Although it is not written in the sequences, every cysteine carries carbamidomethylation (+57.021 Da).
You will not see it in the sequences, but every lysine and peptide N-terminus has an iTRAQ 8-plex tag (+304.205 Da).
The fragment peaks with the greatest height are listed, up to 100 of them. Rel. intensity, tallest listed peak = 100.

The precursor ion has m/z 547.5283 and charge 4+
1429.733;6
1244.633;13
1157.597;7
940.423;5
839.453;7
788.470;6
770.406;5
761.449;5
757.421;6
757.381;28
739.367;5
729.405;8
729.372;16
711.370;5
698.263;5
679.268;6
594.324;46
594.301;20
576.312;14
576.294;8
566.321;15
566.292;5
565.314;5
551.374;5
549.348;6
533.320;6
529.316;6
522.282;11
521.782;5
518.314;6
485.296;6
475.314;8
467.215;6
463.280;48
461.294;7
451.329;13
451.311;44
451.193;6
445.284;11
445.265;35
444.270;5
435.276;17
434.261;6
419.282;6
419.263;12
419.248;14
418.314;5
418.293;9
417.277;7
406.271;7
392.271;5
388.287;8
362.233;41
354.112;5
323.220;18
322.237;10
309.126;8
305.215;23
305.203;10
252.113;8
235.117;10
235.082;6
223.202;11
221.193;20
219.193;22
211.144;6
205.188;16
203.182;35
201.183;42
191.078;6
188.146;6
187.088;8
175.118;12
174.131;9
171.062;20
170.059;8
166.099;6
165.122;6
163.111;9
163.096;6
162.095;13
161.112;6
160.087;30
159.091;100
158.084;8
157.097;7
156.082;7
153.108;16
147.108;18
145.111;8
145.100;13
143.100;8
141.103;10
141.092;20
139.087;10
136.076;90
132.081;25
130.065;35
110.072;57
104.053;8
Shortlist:
1. GTMYWSDWGNHPK 99%
Elemental formula: C86[13C]14H143N25[15N]2O26S
Calculated mass: 2186.0829 Da
Matched intensity: 39%
Bond coverage: 8 of 12
Precursor neutral mass: 2186.084 Da
Stretches of unproven order: W8-P12
Peak annotations: 451.311 y1 | 521.782 y6(2+) | 1157.597 y7 | 1244.633 y8 | 362.233 b1 | 463.280 b2 | 594.324 b3 | 757.381 b4 | 839.453 y5-NH3 | 445.265 b2-H2O | 576.312 b3-H2O | 739.367 b4-H2O | 566.321 a3 | 104.053 M immonium | 110.072 H immonium | 136.076 Y immonium | 159.091 W immonium

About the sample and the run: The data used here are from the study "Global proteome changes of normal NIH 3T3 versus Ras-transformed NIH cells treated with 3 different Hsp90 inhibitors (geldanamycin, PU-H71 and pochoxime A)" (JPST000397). Sample organism: Mus musculus. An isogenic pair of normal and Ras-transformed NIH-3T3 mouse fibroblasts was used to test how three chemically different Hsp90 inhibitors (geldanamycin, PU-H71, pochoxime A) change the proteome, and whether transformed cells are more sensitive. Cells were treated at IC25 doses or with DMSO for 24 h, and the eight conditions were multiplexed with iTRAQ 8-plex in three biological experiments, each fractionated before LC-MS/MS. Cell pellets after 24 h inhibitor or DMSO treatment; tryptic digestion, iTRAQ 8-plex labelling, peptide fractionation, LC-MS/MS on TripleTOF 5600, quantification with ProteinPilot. Sample details: material: cultured fibroblast cells; time: 24 h treatment; medium: DMEM with 10% fetal bovine serum; mixed in run: normal NIH-3T3 and Ras-transformed NIH-3T3 cells treated with vehicle (DMSO), geldanamycin, PU-H71 or pochoxime A. Proteins were cut into peptides with trypsin. Spectra were acquired on TripleTOF 5600.